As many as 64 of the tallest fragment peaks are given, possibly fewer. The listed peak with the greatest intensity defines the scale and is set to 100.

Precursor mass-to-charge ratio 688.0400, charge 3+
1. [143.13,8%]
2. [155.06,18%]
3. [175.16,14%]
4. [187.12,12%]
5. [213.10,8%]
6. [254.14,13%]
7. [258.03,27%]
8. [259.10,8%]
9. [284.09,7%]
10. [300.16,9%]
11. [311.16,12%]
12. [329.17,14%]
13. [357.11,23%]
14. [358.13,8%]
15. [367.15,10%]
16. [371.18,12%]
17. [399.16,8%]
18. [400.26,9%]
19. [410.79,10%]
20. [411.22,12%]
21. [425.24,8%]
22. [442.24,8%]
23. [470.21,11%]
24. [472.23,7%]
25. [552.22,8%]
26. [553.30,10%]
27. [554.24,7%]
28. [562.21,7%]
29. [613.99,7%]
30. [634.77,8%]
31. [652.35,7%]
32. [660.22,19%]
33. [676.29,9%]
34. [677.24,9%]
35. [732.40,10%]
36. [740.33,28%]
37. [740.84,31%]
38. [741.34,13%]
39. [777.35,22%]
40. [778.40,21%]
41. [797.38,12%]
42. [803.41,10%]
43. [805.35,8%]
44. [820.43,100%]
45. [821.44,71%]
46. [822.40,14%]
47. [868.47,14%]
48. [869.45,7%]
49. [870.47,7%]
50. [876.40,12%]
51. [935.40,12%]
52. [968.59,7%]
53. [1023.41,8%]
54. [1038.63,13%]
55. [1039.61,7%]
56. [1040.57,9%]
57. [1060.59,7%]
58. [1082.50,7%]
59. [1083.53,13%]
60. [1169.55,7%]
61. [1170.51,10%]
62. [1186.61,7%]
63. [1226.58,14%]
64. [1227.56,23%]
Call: ADAVILPGVGSFDPAVQHLR [almost certain, 99%]
Modifications: none; Chemical formula: C93H148N26O27; Calculated mass: 2061.1007 Da; Error: -1.2 ppm; Intensity explained: 40%; Bond coverage: 14 of 19; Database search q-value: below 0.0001; Source protein: Imidazole glycerol phosphate synthase subunit HisH (hisH, Q113E7); Residues: 40-59; Measured neutral mass: 2061.098 Da; Order taken from the database: A1-D2, P7-V9, P14-A15, H18-L19
Explained peaks: {"175.16": "y1+", "425.24": "y3+", "213.10": "y3++", "553.30": "y4+", "652.35": "y5+", "820.43": "y7+", "410.79": "y7++", "935.40": "y8+", "1082.50": "y9+", "1169.55": "y10+", "1226.58": "y11+", "613.99": "y11++", "740.84": "y14++", "797.38": "y15++", "187.12": "b2+", "258.03": "b3+", "357.11": "b4+", "470.21": "b5+", "803.41": "y7-NH3+", "329.17": "a4+", "442.24": "a5+", "358.13": "b4+ 13C"}

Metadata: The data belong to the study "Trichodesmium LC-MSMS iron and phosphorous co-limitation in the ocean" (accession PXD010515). Organism of origin: Trichodesmium erythraeum IMS101. Experimental condition: strain: IMS101. Peptides were produced with trypsin as the protease. These spectra were measured on Orbitrap Fusion. Expect fragment mass errors of up to 0.5 m/z.